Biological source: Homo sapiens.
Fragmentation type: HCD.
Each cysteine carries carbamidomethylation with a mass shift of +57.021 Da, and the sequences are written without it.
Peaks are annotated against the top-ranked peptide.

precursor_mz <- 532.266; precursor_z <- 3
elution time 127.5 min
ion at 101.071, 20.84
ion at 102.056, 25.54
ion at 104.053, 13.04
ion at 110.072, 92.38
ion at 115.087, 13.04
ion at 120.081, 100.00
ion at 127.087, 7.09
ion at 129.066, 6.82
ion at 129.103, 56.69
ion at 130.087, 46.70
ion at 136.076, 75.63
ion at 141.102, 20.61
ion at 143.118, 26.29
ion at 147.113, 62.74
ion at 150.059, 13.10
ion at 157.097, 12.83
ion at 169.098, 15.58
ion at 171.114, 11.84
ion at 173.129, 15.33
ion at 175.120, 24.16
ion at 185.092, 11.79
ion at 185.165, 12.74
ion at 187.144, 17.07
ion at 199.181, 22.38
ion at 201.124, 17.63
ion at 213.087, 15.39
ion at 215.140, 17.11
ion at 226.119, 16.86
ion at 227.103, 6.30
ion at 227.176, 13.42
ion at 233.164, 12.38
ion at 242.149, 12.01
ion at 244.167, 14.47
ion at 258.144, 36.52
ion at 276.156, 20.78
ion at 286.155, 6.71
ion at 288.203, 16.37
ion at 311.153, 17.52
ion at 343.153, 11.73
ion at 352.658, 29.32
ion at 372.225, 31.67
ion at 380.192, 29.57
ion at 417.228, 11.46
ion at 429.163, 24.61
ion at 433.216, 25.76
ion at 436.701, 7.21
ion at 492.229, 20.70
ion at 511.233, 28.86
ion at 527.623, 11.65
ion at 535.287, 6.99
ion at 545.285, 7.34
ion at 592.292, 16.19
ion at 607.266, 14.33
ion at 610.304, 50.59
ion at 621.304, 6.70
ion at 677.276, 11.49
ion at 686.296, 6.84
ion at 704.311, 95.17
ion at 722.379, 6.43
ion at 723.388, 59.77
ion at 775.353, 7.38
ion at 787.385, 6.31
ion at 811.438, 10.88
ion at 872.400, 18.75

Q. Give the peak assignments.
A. 147.113 (y1); 276.156 (y2); 492.229 (y4); 607.266 (y5); 704.311 (y6); 352.658 (y6^2+); 775.353 (y7); 872.400 (y8); 436.701 (y8^2+); 380.192 (b3); 511.233 (b4); 610.304 (b5); 723.388 (b6); 129.103 (y1-H2O); 130.087 (y1-NH3); 258.144 (y2-H2O); 686.296 (y6-H2O); 592.292 (b5-H2O); 102.056 (a1); 215.140 (a2); 141.102 (int. PA-CO); 169.098 (int. PA); 185.092 (int. PD-CO); 213.087 (int. PD); 429.163 (int. PDTD); 104.053 (immonium M); 110.072 (immonium H)

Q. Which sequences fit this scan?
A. {"ELHMVLPAPDTDEK": 0.99}